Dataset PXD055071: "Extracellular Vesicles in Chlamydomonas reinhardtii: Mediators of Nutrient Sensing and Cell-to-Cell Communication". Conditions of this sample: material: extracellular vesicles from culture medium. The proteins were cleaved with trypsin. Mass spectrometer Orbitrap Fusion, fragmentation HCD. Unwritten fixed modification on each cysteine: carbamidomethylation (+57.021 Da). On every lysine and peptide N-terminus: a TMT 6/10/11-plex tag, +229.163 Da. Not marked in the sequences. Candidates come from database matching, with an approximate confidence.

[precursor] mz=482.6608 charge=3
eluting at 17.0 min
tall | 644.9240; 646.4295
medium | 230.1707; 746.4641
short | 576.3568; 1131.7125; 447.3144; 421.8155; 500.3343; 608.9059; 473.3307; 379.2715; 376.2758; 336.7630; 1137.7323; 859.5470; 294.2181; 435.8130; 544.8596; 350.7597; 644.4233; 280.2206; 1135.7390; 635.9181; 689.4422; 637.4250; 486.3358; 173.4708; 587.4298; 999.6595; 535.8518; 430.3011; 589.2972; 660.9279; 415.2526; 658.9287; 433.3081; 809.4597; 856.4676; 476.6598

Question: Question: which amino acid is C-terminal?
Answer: The residue is lysine (K).

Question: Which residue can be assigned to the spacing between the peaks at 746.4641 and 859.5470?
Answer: Gap: 113.0829 | Match: leucine or isoleucine (L/I) | Residue mass: 113.0841

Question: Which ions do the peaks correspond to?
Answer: y1 at 376.2758, y2 at 447.3144, y3 at 576.3568, y4 at 689.4422, y5 at 746.4641, y6 at 859.5470, b1 at 587.4298, b1^2 at 294.2181, b2^2 at 350.7597, b3^2 at 379.2715, b4^2 at 435.8130, b5 at 999.6595, b5^2 at 500.3343, b6^2 at 535.8518, p-H2O^3 at 476.6598, intact tag at 230.1707

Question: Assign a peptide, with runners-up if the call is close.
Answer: KIGIEAK
Posterior probability: 99%